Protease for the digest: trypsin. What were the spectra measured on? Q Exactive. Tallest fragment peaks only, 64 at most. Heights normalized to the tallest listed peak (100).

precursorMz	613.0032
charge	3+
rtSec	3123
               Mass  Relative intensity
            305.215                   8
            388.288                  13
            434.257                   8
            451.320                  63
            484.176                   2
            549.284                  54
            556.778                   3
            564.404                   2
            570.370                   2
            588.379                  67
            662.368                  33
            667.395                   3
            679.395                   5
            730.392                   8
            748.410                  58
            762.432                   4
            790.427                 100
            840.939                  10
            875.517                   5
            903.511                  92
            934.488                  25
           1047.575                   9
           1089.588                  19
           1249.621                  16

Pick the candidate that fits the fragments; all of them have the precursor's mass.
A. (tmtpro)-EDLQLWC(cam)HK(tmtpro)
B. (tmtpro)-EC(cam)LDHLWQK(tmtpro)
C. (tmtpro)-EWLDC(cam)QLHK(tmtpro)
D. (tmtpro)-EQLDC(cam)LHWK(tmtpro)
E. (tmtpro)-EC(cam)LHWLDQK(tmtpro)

A, which is (tmtpro)-EDLQLWC(cam)HK(tmtpro). b and y ions that find a matching peak: 12 for A, 2 for B, 4 for C, 4 for D and 2 for E.

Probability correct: 99%
Peak assignments:
305.215 tag ion
434.257 b1
451.320 y1
484.176 int WC(cam)H
549.284 b2
570.370 y2-H2O
588.379 y2
662.368 b3
748.410 y3
762.432 a4
790.427 b4
875.517 a5
903.511 b5
934.488 y4
1047.575 y5
1089.588 b6
1249.621 b7